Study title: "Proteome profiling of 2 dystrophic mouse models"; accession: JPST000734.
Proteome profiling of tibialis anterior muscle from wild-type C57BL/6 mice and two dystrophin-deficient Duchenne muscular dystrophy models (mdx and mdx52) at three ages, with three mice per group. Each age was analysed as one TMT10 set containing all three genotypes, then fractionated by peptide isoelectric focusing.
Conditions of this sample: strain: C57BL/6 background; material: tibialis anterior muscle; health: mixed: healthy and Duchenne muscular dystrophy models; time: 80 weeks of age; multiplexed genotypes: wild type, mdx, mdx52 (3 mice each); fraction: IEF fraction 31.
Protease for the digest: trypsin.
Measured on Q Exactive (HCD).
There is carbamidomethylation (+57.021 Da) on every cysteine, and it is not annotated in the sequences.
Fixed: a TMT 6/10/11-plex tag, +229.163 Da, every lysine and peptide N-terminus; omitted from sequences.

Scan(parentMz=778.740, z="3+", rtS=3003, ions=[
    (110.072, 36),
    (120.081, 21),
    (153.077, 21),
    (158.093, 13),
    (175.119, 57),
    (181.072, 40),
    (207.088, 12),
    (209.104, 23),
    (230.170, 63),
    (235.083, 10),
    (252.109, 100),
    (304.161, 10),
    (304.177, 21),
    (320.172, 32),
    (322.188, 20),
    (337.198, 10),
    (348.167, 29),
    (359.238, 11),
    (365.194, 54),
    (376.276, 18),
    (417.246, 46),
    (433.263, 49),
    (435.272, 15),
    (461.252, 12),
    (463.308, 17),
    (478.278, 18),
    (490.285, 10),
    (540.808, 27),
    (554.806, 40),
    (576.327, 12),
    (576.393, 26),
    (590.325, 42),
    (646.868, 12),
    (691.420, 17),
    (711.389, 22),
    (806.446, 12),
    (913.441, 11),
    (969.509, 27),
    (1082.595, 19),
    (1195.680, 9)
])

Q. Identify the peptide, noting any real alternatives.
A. YKDNEAIEFSFDLER
P(correct): 99%

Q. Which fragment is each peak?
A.
* 230.170 = whole tag
* 175.119 = y1
* 433.263 = b3++
* 417.246 = y3
* 590.325 = b6++
* 554.806 = b5++
* 711.389 = b8++
* 120.081 = immonium F
* 158.093 = y1-NH3
* 646.868 = b7++
* 913.441 = y7
* 304.161 = y2
* 490.285 = b4++